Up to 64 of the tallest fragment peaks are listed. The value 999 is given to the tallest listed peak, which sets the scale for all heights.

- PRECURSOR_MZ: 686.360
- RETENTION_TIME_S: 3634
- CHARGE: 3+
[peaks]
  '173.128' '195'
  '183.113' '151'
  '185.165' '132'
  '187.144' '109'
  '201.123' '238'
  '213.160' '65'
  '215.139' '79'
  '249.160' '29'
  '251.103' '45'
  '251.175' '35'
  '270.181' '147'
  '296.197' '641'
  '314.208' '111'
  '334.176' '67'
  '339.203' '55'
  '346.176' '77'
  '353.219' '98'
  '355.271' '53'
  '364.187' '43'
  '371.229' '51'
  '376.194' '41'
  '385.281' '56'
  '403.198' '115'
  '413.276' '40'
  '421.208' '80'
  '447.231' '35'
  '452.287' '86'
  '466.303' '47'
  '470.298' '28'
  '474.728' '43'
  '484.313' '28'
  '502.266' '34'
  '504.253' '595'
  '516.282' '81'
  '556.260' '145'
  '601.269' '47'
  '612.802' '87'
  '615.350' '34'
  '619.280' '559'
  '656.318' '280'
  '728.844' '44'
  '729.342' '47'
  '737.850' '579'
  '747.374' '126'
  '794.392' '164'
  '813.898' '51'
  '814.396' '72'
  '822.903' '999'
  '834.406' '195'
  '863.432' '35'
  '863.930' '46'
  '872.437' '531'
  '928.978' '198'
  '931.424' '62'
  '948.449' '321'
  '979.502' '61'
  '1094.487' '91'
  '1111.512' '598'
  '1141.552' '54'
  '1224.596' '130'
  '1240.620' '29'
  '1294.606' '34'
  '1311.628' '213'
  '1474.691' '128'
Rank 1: VTIVGIYSIYNSKN(+0.98)GAGSGR
Reliability: 0.99
Also possible: none found
Mods: deamidation on N14
Monoisotopic mass: 2056.0589 Da
Backbone bonds with an ion: 16 of 19
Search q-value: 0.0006
Protein match: Minichromosome maintenance protein 5 (MCM5, P29496)
Position in protein: 292-311
Order not fixed by the main ion series: G17-R20
Labelled peaks:
376.194 y4
447.231 y5
504.253 y6
619.280 y7
747.374 y8
834.406 y9
948.449 y10
474.728 y10^2+
1111.512 y11
556.260 y11^2+
1224.596 y12
612.802 y12^2+
1311.628 y13
656.318 y13^2+
1474.691 y14
737.850 y14^2+
794.392 y15^2+
822.903 y16^2+
872.437 y17^2+
928.978 y18^2+
979.502 y19^2+
201.123 b2
314.208 b3
413.276 b4
470.298 b5
601.269 y7-18
931.424 y10-17
1094.487 y11-17
1294.606 y13-17
728.844 y14-18^2+
729.342 y14-17^2+
813.898 y16-18^2+
814.396 y16-17^2+
863.432 y17-18^2+
863.930 y17-17^2+
183.113 b2-18
296.197 b3-18
452.287 b5-18
173.128 a2
385.281 a4
185.165 int IV-28
187.144 int TI-28
213.160 int IV
215.139 int TI
251.103 int YS
270.181 int IVG
334.176 int GIY
346.176 int IYS-18
364.187 int IYS
371.229 int TIVG
421.208 int GIYS

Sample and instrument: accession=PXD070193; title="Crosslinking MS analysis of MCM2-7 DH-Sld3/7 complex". Sample species: Saccharomyces cerevisiae. Recorded for this sample: run type: fraction series; material: purified MCM2-7 double hexamer-Sld3/Sld7 protein complex; treatment: BS3 crosslinking; dose: 5 mM BS3; extract: tryptic peptides, size exclusion enriched crosslinked peptides; fraction: SEC fraction 9. Peptides were generated by digestion with trypsin. The mass spectrometer used for acquisition was Orbitrap Fusion Lumos.